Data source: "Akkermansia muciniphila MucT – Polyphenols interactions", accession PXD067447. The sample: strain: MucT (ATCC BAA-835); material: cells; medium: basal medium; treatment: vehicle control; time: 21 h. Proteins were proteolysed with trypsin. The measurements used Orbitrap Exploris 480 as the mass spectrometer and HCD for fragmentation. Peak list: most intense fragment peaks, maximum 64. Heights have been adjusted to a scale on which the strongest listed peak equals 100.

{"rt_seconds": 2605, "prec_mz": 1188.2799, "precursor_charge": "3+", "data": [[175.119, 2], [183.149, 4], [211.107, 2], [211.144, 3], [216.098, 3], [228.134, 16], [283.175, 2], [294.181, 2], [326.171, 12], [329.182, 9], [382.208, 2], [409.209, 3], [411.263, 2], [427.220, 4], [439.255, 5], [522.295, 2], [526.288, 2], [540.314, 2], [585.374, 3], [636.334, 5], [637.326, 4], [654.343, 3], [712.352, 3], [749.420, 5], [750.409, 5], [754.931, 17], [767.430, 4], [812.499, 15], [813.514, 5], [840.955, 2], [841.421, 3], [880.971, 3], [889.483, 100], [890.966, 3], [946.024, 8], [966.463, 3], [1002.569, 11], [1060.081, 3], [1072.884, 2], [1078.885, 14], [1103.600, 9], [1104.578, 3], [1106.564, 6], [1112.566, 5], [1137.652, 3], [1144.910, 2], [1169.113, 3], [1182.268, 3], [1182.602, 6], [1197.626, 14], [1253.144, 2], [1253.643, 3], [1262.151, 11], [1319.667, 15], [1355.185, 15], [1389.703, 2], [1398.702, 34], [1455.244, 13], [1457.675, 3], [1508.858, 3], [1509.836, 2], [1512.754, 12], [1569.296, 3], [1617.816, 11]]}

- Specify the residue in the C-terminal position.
  It is arginine (R).

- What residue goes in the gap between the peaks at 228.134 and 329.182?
  For a gap of 101.048, the match is threonine (T), with residue mass 101.048.

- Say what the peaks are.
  [(175.119, "y1 +R"), (585.374, "y5"), (812.499, "y7 +VQ"), (1137.652, "y10 +PLD"), (1508.858, "y13 +NRT"), (754.931, "y13^2+"), (840.955, "y15^2+ +GD"), (889.483, "y16^2+ +P"), (946.024, "y17^2+ +I"), (1002.569, "y18^2+ +L"), (1060.081, "y19^2+ +D"), (1103.600, "y20^2+ +S"), (1169.113, "y21^2+ +M"), (1197.626, "y22^2+ +G"), (1262.151, "y23^2+ +E"), (1319.667, "y24^2+ +D"), (1355.185, "y25^2+ +A"), (1398.702, "y26^2+ +S"), (1455.244, "y27^2+ +L"), (1512.754, "y28^2+ +D"), (1569.296, "y29^2+ +L"), (1617.816, "y30^2+ +P"), (1078.885, "y30^3+"), (1112.566, "y31^3+ +T"), (228.134, "b2 +LN"), (329.182, "b3 +T"), (654.343, "b6 +PLD"), (767.430, "b7 +L"), (880.971, "y16-17^2+"), (1253.144, "y23-18^2+"), (1253.643, "y23-17^2+"), (1389.703, "y26-18^2+"), (211.107, "b2-17"), (409.209, "b4-17"), (522.295, "b5-17"), (636.334, "b6-18"), (637.326, "b6-17"), (749.420, "b7-18"), (750.409, "b7-17"), (1182.268, "precursor-18^3+"), (1182.602, "precursor-17^3+"), (183.149, "int. PL-28"), (211.144, "int. PL"), (216.098, "int. NT"), (326.171, "int. PLD"), (411.263, "int. PIIS"), (427.220, "int. TPLD"), (439.255, "int. PLDL"), (526.288, "int. PLDLS")]

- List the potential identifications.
  1) LNTPLDLSADEGMSDLIPGDNRTPLDVQPIISR - 99%